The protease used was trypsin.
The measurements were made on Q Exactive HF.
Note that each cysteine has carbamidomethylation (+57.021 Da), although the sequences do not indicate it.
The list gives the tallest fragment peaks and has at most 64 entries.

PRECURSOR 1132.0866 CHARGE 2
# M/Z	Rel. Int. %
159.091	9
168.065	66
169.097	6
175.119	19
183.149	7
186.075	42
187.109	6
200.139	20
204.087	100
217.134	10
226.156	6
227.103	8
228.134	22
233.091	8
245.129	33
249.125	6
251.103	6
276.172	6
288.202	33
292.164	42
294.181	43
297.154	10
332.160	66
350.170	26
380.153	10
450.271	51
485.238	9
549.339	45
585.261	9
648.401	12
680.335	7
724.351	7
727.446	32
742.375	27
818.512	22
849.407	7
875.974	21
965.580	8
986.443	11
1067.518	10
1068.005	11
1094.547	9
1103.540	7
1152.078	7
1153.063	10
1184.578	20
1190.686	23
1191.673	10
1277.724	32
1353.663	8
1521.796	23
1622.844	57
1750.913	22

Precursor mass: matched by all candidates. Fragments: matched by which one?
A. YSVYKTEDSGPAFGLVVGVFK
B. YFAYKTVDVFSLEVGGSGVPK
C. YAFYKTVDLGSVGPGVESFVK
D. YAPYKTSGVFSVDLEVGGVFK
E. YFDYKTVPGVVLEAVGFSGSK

Which one? A, YSVYKTEDSGPAFGLVVGVFK. Number of matched b and y ions: 15 for A, 0 for B, 0 for C, 3 for D and 0 for E.

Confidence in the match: 0.99
Interpreted peaks: PA internal = 169.097, SV internal = 187.109, b2-H2O = 233.091, b2 = 251.103, y2-H2O = 276.172, YK internal = 292.164, y2 = 294.181, b3-H2O = 332.160, b3 = 350.170, y4 = 450.271, y5 = 549.339, y6 = 648.401, b6 = 742.375, y8 = 818.512, b16-NH3^2 = 849.407, y17^2 = 875.974, y9 = 965.580, b8 = 986.443, y12 = 1190.686, y13 = 1277.724, y15 = 1521.796, y16 = 1622.844